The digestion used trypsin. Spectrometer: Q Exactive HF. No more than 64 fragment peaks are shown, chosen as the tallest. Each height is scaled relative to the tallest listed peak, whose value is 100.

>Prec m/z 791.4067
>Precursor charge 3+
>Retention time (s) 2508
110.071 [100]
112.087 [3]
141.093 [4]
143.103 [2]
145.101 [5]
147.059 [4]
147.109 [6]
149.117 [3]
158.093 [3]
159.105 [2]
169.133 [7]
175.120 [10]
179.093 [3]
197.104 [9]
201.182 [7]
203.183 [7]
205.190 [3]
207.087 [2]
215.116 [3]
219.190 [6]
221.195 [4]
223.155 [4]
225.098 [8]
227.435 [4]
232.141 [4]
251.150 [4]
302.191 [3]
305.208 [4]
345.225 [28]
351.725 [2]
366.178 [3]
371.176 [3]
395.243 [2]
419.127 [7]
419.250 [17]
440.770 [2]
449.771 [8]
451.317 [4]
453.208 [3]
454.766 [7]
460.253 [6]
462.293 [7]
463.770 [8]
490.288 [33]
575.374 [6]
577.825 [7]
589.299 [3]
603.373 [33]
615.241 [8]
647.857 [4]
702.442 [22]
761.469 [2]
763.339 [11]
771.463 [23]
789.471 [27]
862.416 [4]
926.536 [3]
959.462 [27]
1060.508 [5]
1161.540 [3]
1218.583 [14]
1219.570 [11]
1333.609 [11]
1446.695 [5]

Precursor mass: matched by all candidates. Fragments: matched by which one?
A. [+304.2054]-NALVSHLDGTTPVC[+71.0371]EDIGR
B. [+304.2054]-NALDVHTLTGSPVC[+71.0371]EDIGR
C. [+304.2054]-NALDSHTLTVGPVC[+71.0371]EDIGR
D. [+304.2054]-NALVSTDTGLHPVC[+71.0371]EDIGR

Best fit: A

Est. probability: 0.90
Fragment assignments:
110.071 imm H
112.087 imm R-NH3
158.093 y(1)-NH3
175.120 y(1)
197.104 int. SH-CO
207.087 int. SH-H2O
215.116 y(2)-NH3
223.155 int. HL-CO
225.098 int. SH
232.141 y(2)
251.150 int. HL
345.225 y(3)
366.178 int. HLD
371.176 int. PVC[+71.0371]
419.250 b(1)
453.208 int. SHLD
454.766 b(6)-H2O^2
460.253 y(4)
462.293 a(2)
463.770 b(6)^2
490.288 b(2)
575.374 a(3)
577.825 b(8)^2
589.299 y(5)
603.373 b(3)
615.241 int. PVC[+71.0371]ED
647.857 b(10)-H2O^2
702.442 b(4)
763.339 y(6)
771.463 b(5)-H2O
789.471 b(5)
862.416 y(7)
926.536 b(6)
959.462 y(8)
1060.508 y(9)
1161.540 y(10)
1218.583 y(11)
1333.609 y(12)
1446.695 y(13)